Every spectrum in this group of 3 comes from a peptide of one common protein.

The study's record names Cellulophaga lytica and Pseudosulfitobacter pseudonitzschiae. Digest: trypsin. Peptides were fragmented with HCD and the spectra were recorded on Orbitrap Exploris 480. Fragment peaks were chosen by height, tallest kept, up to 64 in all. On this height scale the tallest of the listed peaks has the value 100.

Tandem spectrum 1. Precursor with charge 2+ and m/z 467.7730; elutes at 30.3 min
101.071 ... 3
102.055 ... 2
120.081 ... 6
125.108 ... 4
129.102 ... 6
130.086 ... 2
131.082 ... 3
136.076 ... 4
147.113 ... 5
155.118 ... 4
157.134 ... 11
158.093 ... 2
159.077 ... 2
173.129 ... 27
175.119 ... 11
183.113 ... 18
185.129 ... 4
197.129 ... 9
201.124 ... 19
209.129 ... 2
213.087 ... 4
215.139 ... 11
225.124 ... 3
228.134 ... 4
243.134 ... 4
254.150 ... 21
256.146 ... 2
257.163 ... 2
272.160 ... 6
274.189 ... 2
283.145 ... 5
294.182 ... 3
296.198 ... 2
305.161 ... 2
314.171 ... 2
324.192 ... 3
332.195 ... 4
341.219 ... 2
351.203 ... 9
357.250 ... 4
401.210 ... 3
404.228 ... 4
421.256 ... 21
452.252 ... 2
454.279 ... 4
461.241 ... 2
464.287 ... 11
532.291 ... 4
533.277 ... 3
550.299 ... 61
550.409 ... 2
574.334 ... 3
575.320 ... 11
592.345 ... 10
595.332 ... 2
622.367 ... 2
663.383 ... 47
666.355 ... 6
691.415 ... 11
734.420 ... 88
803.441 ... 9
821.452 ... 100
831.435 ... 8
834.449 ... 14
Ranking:
#1 LSAIEFVR - 0.99
Fragment ions:
175.119 y1
274.189 y2
421.256 y3
550.299 y4
663.383 y5
332.195 y5++
734.420 y6
821.452 y7
201.124 b2
272.160 b3
158.093 y1-NH3
257.163 y2-NH3
404.228 y3-NH3
532.291 y4-H2O
533.277 y4-NH3
803.441 y7-H2O
183.113 b2-H2O
254.150 b3-H2O
173.129 a2
131.082 int SA-CO
157.134 int AI-CO
159.077 int SA
185.129 int AI
215.139 int IE-CO
225.124 int IE-H2O
243.134 int IE
314.171 int AIE
461.241 int AIEF
102.055 Imm-E
120.081 Imm-F

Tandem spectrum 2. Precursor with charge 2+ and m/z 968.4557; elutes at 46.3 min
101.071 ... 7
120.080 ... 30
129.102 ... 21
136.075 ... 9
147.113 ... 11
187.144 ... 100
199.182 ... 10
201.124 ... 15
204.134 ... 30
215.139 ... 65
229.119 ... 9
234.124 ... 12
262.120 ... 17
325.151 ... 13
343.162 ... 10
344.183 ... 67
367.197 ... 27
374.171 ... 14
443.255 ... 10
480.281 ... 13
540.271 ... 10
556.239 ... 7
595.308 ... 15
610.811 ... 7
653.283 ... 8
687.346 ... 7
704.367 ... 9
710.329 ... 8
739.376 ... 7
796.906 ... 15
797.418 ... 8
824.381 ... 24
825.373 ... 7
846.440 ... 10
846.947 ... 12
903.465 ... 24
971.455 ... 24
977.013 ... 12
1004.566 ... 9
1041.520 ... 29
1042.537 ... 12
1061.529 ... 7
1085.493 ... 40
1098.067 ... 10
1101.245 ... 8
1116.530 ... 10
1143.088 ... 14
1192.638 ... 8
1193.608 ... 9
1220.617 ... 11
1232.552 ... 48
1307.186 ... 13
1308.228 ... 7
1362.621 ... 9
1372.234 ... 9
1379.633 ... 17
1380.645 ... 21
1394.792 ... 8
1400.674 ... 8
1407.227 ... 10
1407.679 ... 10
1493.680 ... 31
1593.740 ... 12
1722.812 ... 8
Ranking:
#1 TIEVNFFNFNDDLYGK - 0.90
Fragment ions:
147.113 y1
204.134 y2
367.197 y3
480.281 y4
595.308 y5
710.329 y6
824.381 y7
971.455 y8
1085.493 y9
1232.552 y10
1379.633 y11
1493.680 y12
215.139 b2
344.183 b3
443.255 b4
704.367 b6
129.102 y1-H2O
1362.621 y11-NH3
540.271 b5-NH3
687.346 b6-NH3
187.144 a2
201.124 int EV-CO
229.119 int EV
234.124 int NF-CO
262.120 int NF
325.151 int EVN-H2O
343.162 int EVN
120.080 Imm-F
136.075 Imm-Y
1380.645 y11 isotope

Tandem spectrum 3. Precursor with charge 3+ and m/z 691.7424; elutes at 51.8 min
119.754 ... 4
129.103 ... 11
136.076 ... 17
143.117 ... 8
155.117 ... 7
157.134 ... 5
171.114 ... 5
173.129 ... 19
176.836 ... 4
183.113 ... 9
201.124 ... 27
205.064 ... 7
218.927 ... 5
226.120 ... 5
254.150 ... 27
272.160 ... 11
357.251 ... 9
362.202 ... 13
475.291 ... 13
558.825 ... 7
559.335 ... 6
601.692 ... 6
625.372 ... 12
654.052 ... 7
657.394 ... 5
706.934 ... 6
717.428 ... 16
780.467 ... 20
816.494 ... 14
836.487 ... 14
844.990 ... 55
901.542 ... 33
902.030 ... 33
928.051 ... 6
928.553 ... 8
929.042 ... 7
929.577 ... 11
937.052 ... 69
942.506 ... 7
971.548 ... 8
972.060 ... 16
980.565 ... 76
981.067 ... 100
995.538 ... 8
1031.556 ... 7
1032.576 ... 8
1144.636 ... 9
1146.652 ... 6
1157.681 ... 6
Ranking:
#1 LSAIEFVRDILVNKLNTK - 0.99
Fragment ions:
362.202 y3
475.291 y4
717.428 y6
816.494 y7
929.577 y8
1157.681 y10
657.394 y11++
706.934 y12++
780.467 y13++
844.990 y14++
901.542 y15++
937.052 y16++
980.565 y17++
201.124 b2
272.160 b3
1031.556 b9
1144.636 b10
129.103 y1-H2O
928.051 y16-H2O++
972.060 y17-NH3++
183.113 b2-H2O
254.150 b3-H2O
173.129 a2
928.553 y16-H2O++ isotope
981.067 y17++ isotope

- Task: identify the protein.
  Riboflavin biosynthesis protein (Celly_1769, F0RBH1, Cellulophaga lytica).

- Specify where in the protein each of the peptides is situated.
  LSAIEFVR (100-107), LSAIEFVRDILVNKLNTK (100-117), TIEVNFFNFNDDLYGK (254-269).

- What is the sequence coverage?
  Together they cover 34 out of 309 residues (11%).